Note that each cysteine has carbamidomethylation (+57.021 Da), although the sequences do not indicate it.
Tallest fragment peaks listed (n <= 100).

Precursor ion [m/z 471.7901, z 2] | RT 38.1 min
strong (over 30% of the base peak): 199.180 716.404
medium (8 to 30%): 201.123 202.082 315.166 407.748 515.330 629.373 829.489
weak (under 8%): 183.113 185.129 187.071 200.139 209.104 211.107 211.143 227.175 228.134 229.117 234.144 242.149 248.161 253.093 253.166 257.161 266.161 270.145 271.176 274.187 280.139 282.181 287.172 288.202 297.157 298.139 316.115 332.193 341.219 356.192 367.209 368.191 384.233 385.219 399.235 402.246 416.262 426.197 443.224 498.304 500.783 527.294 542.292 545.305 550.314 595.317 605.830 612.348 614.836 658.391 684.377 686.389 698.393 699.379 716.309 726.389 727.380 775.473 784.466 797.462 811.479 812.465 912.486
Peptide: LLSNLQVR (prob. 99%)
PTMs: none
Elemental formula: C41H75N13O12
Intensity explained: 75%
Cleavages seen: 6 of 7
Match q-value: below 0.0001
Protein match: 40S ribosomal protein S3 (LMXM_15_0950, E9AQ94)
Location: 108-115
Observed mass: 941.566 Da
Stretches of unproven order: V7-R8
Ion assignments: y6 at 716.404, a2 at 199.180, y7 at 829.489, internal LS at 201.123, y5 at 629.373, internal SN at 202.082, internal LSN at 315.166, y4 at 515.330, y3 at 402.246, b2 at 227.175, y2 at 274.187, y6-NH3 at 699.379, internal LS-H2O at 183.113, y3-NH3 at 385.219, internal LQ at 242.149, internal SNLQ at 443.224, y2-NH3 at 257.161, y5-NH3 at 612.348, y7-H2O at 811.479, y6-H2O at 698.393, y7-NH3 at 812.465, internal NL-CO at 200.139, internal NL at 228.134, internal LSN-H2O at 297.157, internal NLQ at 356.192, y4-NH3 at 498.304, y3-H2O at 384.233, internal LQV at 341.219

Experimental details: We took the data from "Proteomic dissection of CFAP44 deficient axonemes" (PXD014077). Sample species: Leishmania mexicana MHOM/GT/2001/U1103. Digestion of the proteins employed trypsin. The instrument in this experiment was Q Exactive; ions were fragmented by HCD.